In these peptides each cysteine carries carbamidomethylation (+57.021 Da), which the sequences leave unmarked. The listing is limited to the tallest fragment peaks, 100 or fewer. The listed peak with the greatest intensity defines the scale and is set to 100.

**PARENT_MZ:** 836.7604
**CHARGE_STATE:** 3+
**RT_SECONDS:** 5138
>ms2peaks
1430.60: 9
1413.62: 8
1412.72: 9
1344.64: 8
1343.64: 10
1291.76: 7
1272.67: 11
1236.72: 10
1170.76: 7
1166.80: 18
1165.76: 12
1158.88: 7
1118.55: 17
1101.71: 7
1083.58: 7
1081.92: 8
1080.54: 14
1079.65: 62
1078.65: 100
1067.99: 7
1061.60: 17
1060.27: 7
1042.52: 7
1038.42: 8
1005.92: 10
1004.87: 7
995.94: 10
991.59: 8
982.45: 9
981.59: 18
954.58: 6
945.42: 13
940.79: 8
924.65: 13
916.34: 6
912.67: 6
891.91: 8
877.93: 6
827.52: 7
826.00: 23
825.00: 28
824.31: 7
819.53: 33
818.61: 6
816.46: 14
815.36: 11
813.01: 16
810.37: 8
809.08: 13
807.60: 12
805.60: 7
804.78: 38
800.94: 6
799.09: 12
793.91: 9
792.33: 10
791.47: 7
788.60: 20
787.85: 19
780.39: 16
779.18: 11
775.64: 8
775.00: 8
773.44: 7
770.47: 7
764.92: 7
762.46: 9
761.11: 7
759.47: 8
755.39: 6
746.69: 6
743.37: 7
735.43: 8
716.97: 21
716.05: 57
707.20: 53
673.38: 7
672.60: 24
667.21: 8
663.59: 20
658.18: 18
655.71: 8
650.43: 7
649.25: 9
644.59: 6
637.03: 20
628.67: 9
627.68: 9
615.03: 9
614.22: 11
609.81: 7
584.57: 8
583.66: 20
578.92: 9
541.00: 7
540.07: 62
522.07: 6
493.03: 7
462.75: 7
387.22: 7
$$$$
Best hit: GSGRSS(ph)PAPNPALASPGPAQLQLVR
Conf.: likely, 65%
Next best: GSGRS(ph)SPAPNPALASPGPAQLQLVR [unlikely, 15%]; GS(ph)GRSSPAPNPALASPGPAQLQLVR [unlikely, 15%]
Protein: KN motif and ankyrin repeat domain-containing protein 3 (Kank3, Q9Z1P7)
Residues: 162-186
Organism: Mus musculus
Fragment ions (top candidate): 387.22: y3 | 540.07: y10²⁺ | 637.03: b13²⁺ | 672.60: b14²⁺ | 707.20: b15-H2O²⁺ or b15-NH3²⁺ | 716.05: b15²⁺ | 759.47: y15²⁺ | 780.39: b8 | 816.46: y16²⁺ | 827.52: y7 | 924.65: y8 | 981.59: y9 | 982.45: y9 iso1 | 991.59: b10 | 1078.65: y10 | 1079.65: y10 iso1 | 1118.55: b24-H3PO4²⁺ or b23²⁺ | 1165.76: y11 | 1236.72: y12 | 1272.67: b13 | 1343.64: b14 | 1344.64: b14 iso1 | 1430.60: b15

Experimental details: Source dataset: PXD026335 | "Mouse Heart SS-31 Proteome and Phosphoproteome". Biological source: Mus musculus. Sample details: material: heart; extract: phosphopeptide enrichment (Fe-IMAC); method: LTQ Orbitrap Velos, CID ion trap MS/MS. For digestion, trypsin was used. Precursors were fragmented using CID. Fragment tolerance: 0.5 m/z.